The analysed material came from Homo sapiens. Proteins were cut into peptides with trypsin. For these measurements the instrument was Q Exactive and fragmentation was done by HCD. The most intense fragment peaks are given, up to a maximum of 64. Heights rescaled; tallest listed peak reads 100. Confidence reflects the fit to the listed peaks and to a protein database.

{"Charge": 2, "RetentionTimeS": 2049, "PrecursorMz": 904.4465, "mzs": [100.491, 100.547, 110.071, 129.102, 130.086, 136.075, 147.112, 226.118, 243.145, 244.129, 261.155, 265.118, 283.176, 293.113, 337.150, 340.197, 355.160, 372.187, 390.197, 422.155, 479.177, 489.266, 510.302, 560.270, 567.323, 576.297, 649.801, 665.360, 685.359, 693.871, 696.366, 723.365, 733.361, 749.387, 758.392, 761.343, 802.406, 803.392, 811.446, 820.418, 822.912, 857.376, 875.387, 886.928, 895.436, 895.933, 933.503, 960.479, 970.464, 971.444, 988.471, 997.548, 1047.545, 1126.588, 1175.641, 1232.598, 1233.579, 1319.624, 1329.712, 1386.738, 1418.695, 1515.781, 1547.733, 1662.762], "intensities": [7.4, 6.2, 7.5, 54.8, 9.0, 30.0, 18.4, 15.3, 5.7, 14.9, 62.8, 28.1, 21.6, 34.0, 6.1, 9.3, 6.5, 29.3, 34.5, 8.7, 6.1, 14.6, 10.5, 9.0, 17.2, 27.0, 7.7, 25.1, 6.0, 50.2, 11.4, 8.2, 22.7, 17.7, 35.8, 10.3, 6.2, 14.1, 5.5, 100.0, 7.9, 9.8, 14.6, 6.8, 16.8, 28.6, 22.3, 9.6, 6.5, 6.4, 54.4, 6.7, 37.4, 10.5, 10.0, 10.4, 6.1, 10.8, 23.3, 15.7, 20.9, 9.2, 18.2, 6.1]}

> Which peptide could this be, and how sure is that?
#1 YEEGPGKNLPFSVENK (confidence 0.99)

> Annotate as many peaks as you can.
820.418 (y7); 261.155 (y2); 129.102 (y1-H2O); 988.471 (b9); 693.871 (y13²⁺); 1047.545 (y9); 758.392 (y14²⁺); 390.197 (y3); 293.113 (b2); 136.075 (immonium Y); 372.187 (y3-H2O); 895.933 (precursor-NH3²⁺); 265.118 (a2); 576.297 (y5); 665.360 (y12²⁺); 1329.712 (y12); 933.503 (y8); 283.176 (int(PGK)); 1418.695 (b13); 147.112 (y1); 1547.733 (b14); 749.387 (y14-H2O²⁺); 895.436 (precursor-H2O²⁺); 1386.738 (y13); 244.129 (y2-NH3); 875.387 (b8); 489.266 (y4); 803.392 (y7-NH3); 1319.624 (b12); 510.302 (int(PGKNL)); 1232.598 (b11); 761.343 (b7); 1175.641 (y10); 857.376 (b8-H2O); 960.479 (a9); 340.197 (int(GPGK)); 1515.781 (y14); 130.086 (y1-NH3); 560.270 (int(PFSVE)); 422.155 (b3); 723.365 (y6); 822.912 (y15²⁺); 970.464 (b9-H2O); 971.444 (b9-NH3); 802.406 (y7-H2O); 479.177 (b4); 685.359 (y13-NH3²⁺); 243.145 (y2-H2O)

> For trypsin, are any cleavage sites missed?
The chain stayed uncut after K7, which makes 1.

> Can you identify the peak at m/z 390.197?
m/z 390.197 is due to y3, that is, the last 3 residues (ENK), charge 1+.

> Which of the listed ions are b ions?
b2, b3, b4, b7, b8, b9, b11, b12, b13 and b14.

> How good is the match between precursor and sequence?
The deviation from the calculated m/z of 904.4467 is -0.2 ppm.